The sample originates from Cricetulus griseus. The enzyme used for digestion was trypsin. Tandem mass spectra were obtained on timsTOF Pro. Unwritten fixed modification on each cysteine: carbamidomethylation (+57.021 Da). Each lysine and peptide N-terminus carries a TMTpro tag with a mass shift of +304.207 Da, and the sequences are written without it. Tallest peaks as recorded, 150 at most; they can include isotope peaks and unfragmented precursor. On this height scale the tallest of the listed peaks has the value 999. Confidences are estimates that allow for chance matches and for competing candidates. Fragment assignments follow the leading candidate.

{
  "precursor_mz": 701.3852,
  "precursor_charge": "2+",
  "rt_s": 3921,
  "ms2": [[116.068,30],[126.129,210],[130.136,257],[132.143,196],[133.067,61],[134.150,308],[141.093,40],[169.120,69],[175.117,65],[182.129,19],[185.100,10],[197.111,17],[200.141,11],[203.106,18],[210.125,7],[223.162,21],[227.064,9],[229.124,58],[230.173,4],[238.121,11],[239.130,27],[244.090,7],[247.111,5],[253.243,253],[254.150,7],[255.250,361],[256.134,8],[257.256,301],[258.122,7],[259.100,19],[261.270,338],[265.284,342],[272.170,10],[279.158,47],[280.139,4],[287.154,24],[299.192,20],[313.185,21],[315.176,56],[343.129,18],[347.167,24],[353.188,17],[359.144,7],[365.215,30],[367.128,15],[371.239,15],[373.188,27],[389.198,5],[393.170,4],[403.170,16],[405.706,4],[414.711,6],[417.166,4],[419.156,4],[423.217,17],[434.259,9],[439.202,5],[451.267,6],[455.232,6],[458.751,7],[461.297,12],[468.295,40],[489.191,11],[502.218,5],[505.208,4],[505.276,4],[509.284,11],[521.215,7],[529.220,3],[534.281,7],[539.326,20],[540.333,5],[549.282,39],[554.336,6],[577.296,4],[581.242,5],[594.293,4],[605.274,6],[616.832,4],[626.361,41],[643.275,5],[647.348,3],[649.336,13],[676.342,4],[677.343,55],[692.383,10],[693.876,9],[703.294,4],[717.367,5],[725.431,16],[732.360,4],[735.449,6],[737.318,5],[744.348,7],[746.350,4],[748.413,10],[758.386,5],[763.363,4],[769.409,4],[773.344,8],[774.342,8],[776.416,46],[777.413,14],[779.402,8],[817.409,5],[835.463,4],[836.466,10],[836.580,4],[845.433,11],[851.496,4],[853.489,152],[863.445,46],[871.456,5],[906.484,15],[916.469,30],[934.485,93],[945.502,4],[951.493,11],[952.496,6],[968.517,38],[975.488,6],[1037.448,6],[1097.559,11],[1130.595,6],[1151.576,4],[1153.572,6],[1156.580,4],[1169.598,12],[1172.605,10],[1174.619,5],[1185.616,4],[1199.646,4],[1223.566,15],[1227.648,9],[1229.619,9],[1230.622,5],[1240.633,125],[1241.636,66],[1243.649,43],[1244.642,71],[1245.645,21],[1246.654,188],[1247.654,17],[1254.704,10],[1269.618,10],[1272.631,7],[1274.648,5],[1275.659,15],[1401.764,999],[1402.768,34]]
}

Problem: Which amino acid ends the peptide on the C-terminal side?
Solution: Arginine, R.

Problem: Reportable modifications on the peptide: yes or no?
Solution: None to report.

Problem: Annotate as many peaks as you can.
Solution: y1 at 175.117, y2 at 272.170, y3 at 371.239, y4 at 468.295, y5 at 539.326, y6 at 626.361, y7 at 725.431, y8 at 853.489, y9 at 968.517, b1 at 434.259, b2 at 549.282, b3 at 677.343, b4 at 776.416, b5 at 863.445, b6 at 934.485, b8 at 1130.595, b9 at 1227.648, y4-NH3 at 451.267, y8-H2O at 835.463, y8-NH3 at 836.466, y9-NH3 at 951.493, b4-H2O at 758.386, b5-H2O at 845.433, b6-H2O at 916.469, a3 at 649.336, a4 at 748.413, a6 at 906.484, p-H2O++ at 692.383, p at 1401.764, reporter ion at 126.129, reporter ion at 130.136, reporter ion at 132.143, reporter ion at 134.150, y5 isotope at 540.333, b4 isotope at 777.413, y9-NH3 isotope at 952.496, p isotope at 1402.768

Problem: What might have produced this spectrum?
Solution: EDQVSAPVPR (confidence 0.99)

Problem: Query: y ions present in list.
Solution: y1, y2, y3, y4, y5, y6, y7, y8 and y9.

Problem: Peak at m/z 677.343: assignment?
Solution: For m/z 677.343, the assignment is b3: the first 3 residues (EDQ), charge 1+.

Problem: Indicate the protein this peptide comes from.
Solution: ATP-binding cassette sub-family F member 1 (Abcf1, A0A9J7J6T0), residues 112 to 121.